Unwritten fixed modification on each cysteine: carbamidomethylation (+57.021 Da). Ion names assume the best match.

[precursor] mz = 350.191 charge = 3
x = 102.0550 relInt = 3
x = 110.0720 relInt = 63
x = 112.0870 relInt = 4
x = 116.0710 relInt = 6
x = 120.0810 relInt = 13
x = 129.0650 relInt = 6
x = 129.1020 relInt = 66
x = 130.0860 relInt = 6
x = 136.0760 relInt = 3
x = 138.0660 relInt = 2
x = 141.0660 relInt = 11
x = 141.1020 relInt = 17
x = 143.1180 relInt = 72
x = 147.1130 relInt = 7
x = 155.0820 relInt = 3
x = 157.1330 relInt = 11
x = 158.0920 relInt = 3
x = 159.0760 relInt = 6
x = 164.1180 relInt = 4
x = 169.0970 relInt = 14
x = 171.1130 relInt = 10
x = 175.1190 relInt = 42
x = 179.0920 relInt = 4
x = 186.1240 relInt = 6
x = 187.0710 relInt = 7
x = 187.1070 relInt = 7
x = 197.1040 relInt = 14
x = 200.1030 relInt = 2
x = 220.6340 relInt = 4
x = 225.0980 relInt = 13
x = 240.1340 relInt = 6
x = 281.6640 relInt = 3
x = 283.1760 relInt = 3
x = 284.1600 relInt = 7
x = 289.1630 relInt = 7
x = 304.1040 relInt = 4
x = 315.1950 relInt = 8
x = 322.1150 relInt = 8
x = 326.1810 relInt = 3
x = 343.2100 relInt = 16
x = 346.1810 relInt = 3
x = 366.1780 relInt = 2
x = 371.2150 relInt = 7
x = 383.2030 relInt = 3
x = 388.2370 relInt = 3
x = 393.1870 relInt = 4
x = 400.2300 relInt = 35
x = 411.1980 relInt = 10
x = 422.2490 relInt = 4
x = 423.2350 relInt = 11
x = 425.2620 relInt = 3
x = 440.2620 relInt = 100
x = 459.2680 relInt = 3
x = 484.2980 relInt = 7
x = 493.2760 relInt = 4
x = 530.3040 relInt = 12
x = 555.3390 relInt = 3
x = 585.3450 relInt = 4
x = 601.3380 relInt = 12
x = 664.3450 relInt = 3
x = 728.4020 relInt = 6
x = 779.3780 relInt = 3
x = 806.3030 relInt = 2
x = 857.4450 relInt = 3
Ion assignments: 110.0720 immonium H | 112.0870 immonium R-NH3 | 141.1020 internal PA-CO | 143.1180 a2 | 158.0920 y1-NH3 | 169.0970 internal PA | 171.1130 b2 | 175.1190 y1 | 197.1040 internal SH-CO | 220.6340 y4++ | 225.0980 internal SH | 289.1630 y5++ | 326.1810 y3-NH3 | 343.2100 y3 | 422.2490 y4-H2O | 423.2350 y4-NH3 | 440.2620 y4 | 664.3450 y6 | 779.3780 y7
Suggested sequence: GLVDSHPPAR
Confidence: 0.99
Competing matches: none close
Molecular formula: C45H73N15O14 | Theoretical neutral mass: 1047.5461 Da | Matched intensity: 54% | Bonds covered: 7 of 9 | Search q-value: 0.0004 | Protein match: RNA binding effector protein Scp160 (NCU03897, V5IM50) | Protein positions: 529-538 | Precursor neutral mass: 1047.551 Da

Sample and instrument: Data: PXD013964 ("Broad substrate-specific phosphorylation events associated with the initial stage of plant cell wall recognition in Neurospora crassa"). Species: Neurospora crassa. The sample: strain: FGSC 2489; genotype: wild type; medium: Vogel's salts, pre-grown on 2% sucrose; treatment: glucomannodextrins; dose: 2 mM; time: 2 minute. Digestion of the proteins employed trypsin. Acquired on Q Exactive.